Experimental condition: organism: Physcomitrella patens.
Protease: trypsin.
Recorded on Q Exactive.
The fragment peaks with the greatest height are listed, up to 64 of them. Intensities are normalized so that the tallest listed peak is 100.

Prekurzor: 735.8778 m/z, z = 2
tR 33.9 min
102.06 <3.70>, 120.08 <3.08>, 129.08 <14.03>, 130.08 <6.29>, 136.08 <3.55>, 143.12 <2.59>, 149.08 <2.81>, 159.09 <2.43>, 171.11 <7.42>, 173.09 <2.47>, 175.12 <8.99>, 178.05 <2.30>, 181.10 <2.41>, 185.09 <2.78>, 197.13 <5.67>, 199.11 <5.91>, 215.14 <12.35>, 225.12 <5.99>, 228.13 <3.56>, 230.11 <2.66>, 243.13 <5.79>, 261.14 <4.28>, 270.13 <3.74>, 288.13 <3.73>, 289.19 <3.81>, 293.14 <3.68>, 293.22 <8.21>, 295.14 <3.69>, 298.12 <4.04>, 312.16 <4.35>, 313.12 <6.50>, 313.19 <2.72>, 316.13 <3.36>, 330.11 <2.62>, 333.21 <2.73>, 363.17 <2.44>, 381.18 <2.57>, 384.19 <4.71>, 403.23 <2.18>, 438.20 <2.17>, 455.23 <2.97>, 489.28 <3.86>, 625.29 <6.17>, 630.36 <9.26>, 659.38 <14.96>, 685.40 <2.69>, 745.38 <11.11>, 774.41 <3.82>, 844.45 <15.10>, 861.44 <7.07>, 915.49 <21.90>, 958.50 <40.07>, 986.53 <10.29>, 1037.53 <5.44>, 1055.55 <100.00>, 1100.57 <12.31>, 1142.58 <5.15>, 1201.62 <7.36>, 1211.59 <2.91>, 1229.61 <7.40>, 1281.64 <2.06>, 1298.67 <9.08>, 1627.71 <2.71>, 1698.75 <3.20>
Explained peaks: {"y1": 175.12, "y3": 403.23, "y5": 630.36, "y6": 745.38, "y7": 844.45, "y8": 915.49, "y9": 986.53, "y10": 1100.57, "y11": 1201.62, "y12": 1298.67, "b2": 173.09, "y12-17": 1281.64, "int. APTN": 384.19, "int. PTNAA": 455.23, "imm E": 102.06}
Matches: {"TAPTNAAVDNIVER": "99%"}
Mods: none; Molecular formula: C61H103N19O23; Monoisotopic mass: 1469.7474 Da; Residues the ladder does not order: T1-A2, N10-I11, V12-E13